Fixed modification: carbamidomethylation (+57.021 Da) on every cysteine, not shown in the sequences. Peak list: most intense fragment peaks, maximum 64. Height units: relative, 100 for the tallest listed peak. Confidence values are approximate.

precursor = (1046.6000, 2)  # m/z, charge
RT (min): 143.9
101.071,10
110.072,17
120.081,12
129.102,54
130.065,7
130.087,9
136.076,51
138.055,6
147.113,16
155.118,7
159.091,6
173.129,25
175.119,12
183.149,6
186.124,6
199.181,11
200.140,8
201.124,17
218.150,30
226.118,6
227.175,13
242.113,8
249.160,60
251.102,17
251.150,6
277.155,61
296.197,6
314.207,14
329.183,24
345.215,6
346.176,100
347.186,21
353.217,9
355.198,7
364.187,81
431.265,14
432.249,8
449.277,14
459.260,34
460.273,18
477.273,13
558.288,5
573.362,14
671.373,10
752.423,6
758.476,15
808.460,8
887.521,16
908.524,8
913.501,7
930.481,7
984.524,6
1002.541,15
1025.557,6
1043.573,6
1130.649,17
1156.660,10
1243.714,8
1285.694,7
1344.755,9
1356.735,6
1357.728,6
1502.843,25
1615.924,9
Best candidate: LYSILGTTLKDEGKLLEAK (confidence 99%)
Elemental formula: C95H162N22O30
Calculated mass: 2091.1827 Da
Error: +1.3 ppm
Share of listed intensity explained: 77%
Bonds covered: 15 of 18
Taxon: Homo sapiens
Neutral mass: 2091.185 Da
Peak identities:
- 129.102: y1-H2O
- 130.087: y1-NH3
- 136.076: immonium Y
- 147.113: y1
- 186.124: int(GK)
- 199.181: int(IL-CO)
- 200.140: y2-H2O
- 201.124: y2-NH3
- 218.150: y2
- 227.175: int(IL)
- 249.160: a2
- 251.102: int(YS)
- 277.155: b2
- 296.197: int(SIL-H2O)
- 314.207: int(SIL)
- 329.183: y3-H2O
- 346.176: b3-H2O
- 347.186: y3
- 364.187: b3
- 449.277: a4
- 459.260: b4-H2O
- 460.273: y4
- 477.273: b4
- 573.362: y5
- 758.476: y7
- 808.460: y15 2+
- 887.521: y8
- 908.524: y17 2+
- 984.524: y9-H2O
- 1002.541: y9
- 1130.649: y10
- 1243.714: y11
- 1344.755: y12
- 1502.843: y14
- 1615.924: y15

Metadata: Sample source (organism): Homo sapiens. The sample was digested using trypsin. Fragmentation: HCD.